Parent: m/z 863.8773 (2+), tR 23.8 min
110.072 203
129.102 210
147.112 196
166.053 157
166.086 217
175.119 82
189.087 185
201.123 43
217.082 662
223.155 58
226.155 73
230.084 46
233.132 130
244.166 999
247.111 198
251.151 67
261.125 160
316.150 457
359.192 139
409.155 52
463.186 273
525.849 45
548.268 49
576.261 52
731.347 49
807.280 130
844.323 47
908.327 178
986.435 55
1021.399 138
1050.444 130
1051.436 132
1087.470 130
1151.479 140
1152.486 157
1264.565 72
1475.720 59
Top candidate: SEVM[Oxidation]LTGDM[Oxidation]GSLDDPK
Match confidence: 0.99
Chemical formula: C69H115N17O30S2; Monoisotopic mass: 1725.7437 Da; Precursor error: -2.1 ppm; Share of listed intensity explained: 69%; Bond coverage: 8 of 15; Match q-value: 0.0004; Organism: Homo sapiens
Interpreted peaks: 129.102 is y1-H2O, 147.112 is y1, 189.087 is a2, 201.123 is SL internal, 217.082 is b2, 226.155 is y2-H2O, 233.132 is M[Oxidation]L-CO internal, 244.166 is y2, 247.111 is VM[Oxidation] internal, 261.125 is M[Oxidation]L internal, 316.150 is b3, 359.192 is y3, 463.186 is b4, 986.435 is y10-CH4SO, 1050.444 is y10, 1151.479 is y11, 1152.486 is y11 13C, 1264.565 is y12

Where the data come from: The sample material stems from Homo sapiens. Sample details: strain: 5-8F nasopharyngeal carcinoma cell line; material: cell lysate; health: nasopharyngeal carcinoma; extract: anti-EphA2 co-immunoprecipitate, SDS-PAGE in-gel tryptic digest. The digesting enzyme was trypsin. Tandem mass spectra were obtained on Q Exactive by means of HCD fragmentation.